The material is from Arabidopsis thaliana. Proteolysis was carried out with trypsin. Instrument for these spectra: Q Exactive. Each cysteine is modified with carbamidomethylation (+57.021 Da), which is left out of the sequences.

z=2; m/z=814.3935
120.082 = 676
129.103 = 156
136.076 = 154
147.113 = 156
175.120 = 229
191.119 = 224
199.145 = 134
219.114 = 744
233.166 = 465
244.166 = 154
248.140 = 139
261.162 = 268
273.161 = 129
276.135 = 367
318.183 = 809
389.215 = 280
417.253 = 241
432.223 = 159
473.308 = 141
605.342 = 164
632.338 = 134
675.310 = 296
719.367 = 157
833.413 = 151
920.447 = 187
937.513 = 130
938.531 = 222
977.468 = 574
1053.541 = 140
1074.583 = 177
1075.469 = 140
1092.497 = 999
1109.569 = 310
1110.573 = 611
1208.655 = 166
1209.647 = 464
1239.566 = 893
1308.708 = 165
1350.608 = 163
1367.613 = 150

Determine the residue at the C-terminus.
Arginine, symbol R.

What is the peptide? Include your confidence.
IFQFN[Deamidated]GSNSSIQER
Probability correct: 0.99

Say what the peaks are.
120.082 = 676 immonium F
129.103 = 156 ?
136.076 = 154 ?
147.113 = 156 ?
175.120 = 229 y1
191.119 = 224 ?
199.145 = 134 ?
219.114 = 744 ?
233.166 = 465 a2
244.166 = 154 ?
248.140 = 139 internal-FQ-CO
261.162 = 268 b2
273.161 = 129 ?
276.135 = 367 internal-FQ
318.183 = 809 ?
389.215 = 280 b3
417.253 = 241 ?
432.223 = 159 y3
473.308 = 141 ?
605.342 = 164 ?
632.338 = 134 y5
675.310 = 296 y12-H2O²⁺
719.367 = 157 y6
833.413 = 151 y7
920.447 = 187 y8
937.513 = 130 ?
938.531 = 222 ?
977.468 = 574 y9
1053.541 = 140 ?
1074.583 = 177 ?
1075.469 = 140 y10-NH3
1092.497 = 999 y10
1109.569 = 310 ?
1110.573 = 611 ?
1208.655 = 166 ?
1209.647 = 464 ?
1239.566 = 893 y11
1308.708 = 165 ?
1350.608 = 163 y12-NH3
1367.613 = 150 y12